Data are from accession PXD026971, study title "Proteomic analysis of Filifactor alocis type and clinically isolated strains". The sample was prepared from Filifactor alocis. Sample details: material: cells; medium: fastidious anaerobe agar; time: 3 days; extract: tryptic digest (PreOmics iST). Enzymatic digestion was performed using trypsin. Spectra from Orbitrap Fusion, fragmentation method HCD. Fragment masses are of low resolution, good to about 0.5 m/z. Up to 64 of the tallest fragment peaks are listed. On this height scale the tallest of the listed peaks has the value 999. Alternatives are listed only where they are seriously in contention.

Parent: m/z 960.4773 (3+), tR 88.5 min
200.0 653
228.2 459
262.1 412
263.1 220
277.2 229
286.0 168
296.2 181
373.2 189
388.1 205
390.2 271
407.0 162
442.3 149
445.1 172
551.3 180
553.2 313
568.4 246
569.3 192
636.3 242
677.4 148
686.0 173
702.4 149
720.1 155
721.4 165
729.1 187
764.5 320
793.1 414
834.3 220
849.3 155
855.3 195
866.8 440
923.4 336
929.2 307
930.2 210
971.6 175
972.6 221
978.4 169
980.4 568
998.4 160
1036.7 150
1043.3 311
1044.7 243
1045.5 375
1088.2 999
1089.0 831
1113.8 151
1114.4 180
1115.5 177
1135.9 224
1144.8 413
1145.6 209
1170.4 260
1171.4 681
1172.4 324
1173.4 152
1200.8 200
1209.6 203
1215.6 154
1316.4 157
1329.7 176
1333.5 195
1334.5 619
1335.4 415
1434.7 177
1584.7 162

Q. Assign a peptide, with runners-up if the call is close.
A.
* VSEM[+15.9949]ELSENLFGAEINEHVVYQVVK (near certain, 99%)

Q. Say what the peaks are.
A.
m/z 1088.2: y19(2+)
m/z 980.4: y17(2+)
m/z 228.2: y2-H2O
m/z 866.8: y15(2+)
m/z 793.1: y14(2+)
m/z 1144.8: y20(2+)
m/z 923.4: y16(2+)
m/z 764.5: y13(2+)
m/z 1044.7: y18(2+)
m/z 636.3: y5
m/z 834.3: y7
m/z 1209.6: y21(2+)
m/z 729.1: y12(2+)
m/z 971.6: y8
m/z 445.1: b4-H2O
m/z 1584.7: y14
m/z 1113.8: b20-H2O(2+)

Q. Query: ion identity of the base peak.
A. The identity of the m/z 1088.2 peak is y19(2+): the last 19 residues (SENLFGAEINEHVVYQVVK), charge 2+.